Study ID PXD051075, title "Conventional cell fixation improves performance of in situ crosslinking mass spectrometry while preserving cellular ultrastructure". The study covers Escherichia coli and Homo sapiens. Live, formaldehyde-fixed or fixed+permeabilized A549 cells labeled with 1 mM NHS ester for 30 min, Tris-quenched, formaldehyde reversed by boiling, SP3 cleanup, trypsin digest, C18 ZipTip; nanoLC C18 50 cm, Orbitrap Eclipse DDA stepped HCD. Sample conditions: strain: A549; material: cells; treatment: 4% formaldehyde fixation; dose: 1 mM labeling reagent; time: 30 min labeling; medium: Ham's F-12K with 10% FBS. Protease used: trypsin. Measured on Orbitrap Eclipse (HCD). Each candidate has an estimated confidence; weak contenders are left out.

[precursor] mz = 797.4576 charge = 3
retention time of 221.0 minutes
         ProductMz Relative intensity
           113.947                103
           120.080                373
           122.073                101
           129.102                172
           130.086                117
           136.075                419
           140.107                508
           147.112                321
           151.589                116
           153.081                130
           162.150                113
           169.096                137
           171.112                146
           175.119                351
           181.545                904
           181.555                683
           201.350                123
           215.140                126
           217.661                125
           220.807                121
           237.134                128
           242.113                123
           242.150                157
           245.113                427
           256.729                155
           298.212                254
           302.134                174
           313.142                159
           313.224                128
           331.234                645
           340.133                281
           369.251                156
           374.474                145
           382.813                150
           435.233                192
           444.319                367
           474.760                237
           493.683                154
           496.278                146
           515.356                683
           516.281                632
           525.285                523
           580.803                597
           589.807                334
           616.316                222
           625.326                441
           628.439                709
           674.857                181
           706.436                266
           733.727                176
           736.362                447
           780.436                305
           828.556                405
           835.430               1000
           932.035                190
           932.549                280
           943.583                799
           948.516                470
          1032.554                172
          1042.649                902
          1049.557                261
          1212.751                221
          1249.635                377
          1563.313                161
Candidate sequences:
1. VHAELADVLTEAVVDSILAIK[+56.0262]K	90%
Molecular formula: C108H184N26O34; Calculated monoisotopic mass: 2389.3468 Da; Precursor error: +1.7 ppm; Intensity explained: 60%; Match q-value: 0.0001; Precursor neutral mass: 2389.351 Da
Peaks accounted for:
129.102: y1-H2O
130.086: y1-NH3
147.112: y1
171.112: internal-AV
215.140: internal-LT
237.134: b2
298.212: internal-IK[+56.0262]
302.134: internal-TEA
313.224: y2-H2O
331.234: y2
369.251: internal-AIK[+56.0262]
444.319: y3
474.760: b9^2+
515.356: y4
516.281: b10-H2O^2+
525.285: b10^2+
580.803: b11-H2O^2+
589.807: b11^2+
616.316: b12-H2O^2+
625.326: b12^2+
628.439: y5
674.857: b13^2+
736.362: b7
828.556: y7
835.430: b8
943.583: y8
948.516: b9
1042.649: y9
1049.557: b10
1212.751: y11
1249.635: b12